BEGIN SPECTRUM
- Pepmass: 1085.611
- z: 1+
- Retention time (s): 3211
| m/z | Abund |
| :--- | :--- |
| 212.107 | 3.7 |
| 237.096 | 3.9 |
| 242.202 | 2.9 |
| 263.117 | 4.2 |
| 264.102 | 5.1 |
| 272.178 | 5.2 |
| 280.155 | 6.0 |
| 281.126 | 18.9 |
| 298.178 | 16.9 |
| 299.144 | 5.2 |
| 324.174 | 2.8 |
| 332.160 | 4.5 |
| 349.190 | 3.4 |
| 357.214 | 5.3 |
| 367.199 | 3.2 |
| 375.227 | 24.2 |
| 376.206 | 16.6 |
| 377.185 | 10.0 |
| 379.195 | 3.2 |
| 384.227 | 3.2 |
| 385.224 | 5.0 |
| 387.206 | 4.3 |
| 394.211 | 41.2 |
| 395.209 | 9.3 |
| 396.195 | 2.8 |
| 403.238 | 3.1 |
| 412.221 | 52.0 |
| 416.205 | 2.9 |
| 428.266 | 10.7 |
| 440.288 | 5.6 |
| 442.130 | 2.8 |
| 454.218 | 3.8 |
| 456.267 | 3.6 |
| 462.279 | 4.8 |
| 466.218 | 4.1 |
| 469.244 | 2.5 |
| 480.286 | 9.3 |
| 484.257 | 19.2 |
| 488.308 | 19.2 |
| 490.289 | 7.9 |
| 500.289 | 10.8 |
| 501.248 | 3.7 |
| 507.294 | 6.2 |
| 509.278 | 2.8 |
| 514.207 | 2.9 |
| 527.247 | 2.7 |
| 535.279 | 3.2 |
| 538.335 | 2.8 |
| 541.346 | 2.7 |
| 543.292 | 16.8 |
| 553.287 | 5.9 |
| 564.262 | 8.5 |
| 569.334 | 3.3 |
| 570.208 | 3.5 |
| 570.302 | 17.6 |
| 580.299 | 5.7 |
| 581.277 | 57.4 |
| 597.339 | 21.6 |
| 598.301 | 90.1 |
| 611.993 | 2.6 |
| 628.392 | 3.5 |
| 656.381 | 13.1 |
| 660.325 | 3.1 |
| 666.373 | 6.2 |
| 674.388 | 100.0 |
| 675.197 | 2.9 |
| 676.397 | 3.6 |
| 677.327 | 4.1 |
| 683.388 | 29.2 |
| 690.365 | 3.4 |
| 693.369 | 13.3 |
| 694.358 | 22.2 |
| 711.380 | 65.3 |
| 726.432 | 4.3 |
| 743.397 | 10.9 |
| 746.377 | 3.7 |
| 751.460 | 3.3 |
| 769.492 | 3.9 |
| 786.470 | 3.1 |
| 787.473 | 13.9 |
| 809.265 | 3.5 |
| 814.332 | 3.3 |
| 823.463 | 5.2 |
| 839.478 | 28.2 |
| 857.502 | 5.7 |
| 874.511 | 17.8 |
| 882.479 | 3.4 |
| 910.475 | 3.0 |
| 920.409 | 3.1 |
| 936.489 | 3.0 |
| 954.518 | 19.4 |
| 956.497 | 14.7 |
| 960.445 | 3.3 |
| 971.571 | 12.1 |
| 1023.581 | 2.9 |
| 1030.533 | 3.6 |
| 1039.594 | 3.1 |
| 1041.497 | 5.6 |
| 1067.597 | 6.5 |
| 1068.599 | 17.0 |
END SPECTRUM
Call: NPSIWLKDL [99%]
Molecular formula: C51H80N12O14
Theoretical neutral mass: 1084.5917 Da
Backbone bonds with an ion: 8 of 8
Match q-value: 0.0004
Precursor neutral mass: 1084.604 Da
Stretches of unproven order: none
Fragment matches: {"y_5": 674.388, "b_5": 598.301, "b_6": 711.380, "b_5-NH3": 581.277, "b_4": 412.221, "b_4-H2O": 394.211, "a_6": 683.388, "b_7": 839.478, "y_3": 375.227, "b_6-NH3": 694.358, "int(PSIWL)": 597.339, "b_8": 954.518, "y_4": 488.308, "int(PSIW)": 484.257, "y_7": 874.511, "a_5": 570.302, "precursor-NH3": 1068.599, "int(PSI)": 298.178, "int(WLKD)": 543.292, "y_6": 787.473, "b_6-H2O": 693.369, "y_5-H2O": 656.381, "y_8": 971.571, "int(SIWL)": 500.289, "int(WLK)": 428.266, "b_4-H2O isotope": 395.209, "precursor-H2O": 1067.597, "y_7-NH3": 857.502, "b_5-H2O": 580.299, "y_3-H2O": 357.214, "b_3": 299.144, "int(SIW)": 387.206, "b_2": 212.107, "a_4": 384.227, "b_8-H2O": 936.489, "int(IWLK)": 541.346}

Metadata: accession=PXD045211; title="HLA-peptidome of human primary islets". The sample analysed here came from Homo sapiens. Experimental condition: material: pancreatic islets; clinical group: non-diabetic donor; treatment: none (untreated); extract: HLA class I-bound peptides (W6/32 immunoprecipitation). A protease was not used on the sample before the peptides were measured. MS used: timsTOF SCP.